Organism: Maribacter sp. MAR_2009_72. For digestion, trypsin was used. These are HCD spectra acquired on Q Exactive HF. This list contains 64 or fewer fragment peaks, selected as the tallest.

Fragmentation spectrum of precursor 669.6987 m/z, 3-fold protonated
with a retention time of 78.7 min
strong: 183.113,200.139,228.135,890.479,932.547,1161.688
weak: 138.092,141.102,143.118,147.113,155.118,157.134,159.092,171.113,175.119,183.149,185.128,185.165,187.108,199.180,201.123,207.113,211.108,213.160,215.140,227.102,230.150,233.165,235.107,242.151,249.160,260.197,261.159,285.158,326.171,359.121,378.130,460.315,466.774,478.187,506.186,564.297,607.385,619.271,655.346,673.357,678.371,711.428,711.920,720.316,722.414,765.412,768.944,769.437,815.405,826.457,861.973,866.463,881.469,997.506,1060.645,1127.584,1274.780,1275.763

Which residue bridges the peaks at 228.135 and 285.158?
Observed difference: 57.023. Matching residue: glycine (G). Residue mass: 57.021.

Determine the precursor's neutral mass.
Subtract 1.00728 from the m/z and multiply the result by 3: 2006.074 Da.

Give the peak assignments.
  147.113 y1 +K
  260.197 y2 +L
  460.315 y4 +SL
  607.385 y5 +F
  722.414 y6 +D
  932.547 y8 +PL
  466.774 y8++
  1060.645 y9 +K
  1161.688 y10 +T
  1274.780 y11 +L
  711.428 y12++ +F
  768.944 y13++ +D
  826.457 y14++ +D
  861.973 y15++ +A
  890.479 y16++ +G
  228.135 b2 +NL
  285.158 b3 +G
  881.469 y16-H2O++
  211.108 b2-NH3
  200.139 a2
  143.118 int. LG-CO
  171.113 int. LG
  183.113 int. SL-H2O
  201.123 int. SL
  207.113 int. FS-CO
  215.140 int. LT
  230.150 int. TK
  233.165 int. FL-CO
  235.107 int. FS
  242.151 int. LGA
  261.159 int. FL
  326.171 int. PLD
  359.121 int. GADD
  378.130 int. DDF
  673.357 int. PLDFSL

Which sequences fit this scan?
  NLGADDFLTKPLDFSLLK 0.99

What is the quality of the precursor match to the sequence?
The calculated value is m/z 669.6981, and the resulting error is +0.9 ppm.

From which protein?
Response regulator receiver domain-containing protein (SAMN05192545_0939, A0ABY0U8M4, Maribacter dokdonensis), residues 100 to 117; the same sequence is also encoded elsewhere (other genes: 1).

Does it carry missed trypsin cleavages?
Zero missed sites.